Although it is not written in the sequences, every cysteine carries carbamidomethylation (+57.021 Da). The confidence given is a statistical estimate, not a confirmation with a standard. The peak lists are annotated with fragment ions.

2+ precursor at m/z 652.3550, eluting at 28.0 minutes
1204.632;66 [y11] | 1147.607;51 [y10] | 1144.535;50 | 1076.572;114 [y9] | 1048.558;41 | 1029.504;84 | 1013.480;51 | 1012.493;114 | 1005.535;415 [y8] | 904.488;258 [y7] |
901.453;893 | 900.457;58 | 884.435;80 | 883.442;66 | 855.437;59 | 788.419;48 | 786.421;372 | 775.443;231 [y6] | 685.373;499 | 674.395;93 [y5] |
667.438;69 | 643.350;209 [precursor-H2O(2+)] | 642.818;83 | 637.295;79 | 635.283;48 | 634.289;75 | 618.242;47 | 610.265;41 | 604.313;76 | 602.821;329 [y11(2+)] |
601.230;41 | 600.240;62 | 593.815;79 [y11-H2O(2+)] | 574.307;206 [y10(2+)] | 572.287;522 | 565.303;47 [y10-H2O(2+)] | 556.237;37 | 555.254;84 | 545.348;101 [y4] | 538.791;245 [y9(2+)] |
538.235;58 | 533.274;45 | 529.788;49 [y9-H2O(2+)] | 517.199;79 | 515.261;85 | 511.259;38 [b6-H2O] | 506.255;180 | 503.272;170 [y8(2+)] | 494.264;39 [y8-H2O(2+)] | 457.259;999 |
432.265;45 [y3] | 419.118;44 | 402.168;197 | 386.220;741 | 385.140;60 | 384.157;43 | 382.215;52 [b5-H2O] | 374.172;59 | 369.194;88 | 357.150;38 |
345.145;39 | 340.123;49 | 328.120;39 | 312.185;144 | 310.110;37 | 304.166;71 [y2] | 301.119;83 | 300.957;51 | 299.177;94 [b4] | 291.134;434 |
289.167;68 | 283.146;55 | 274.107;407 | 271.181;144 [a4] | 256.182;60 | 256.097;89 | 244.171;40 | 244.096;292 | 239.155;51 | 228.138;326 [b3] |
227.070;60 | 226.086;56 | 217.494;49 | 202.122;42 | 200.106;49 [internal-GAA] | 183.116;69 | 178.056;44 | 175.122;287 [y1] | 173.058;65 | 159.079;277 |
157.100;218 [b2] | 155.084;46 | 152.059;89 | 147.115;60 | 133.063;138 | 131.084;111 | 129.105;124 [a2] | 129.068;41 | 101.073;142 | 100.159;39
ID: VGAATETELKER [confident, 99%]
Modified residues: none; Formula: C54H94N16O21; Calculated monoisotopic mass: 1302.6779 Da; Bonds covered: 11 of 11; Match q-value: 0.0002; Stretches of unproven order: none

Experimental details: Digestion protease: trypsin. Spectra from Q Exactive HF-X, fragmentation method HCD.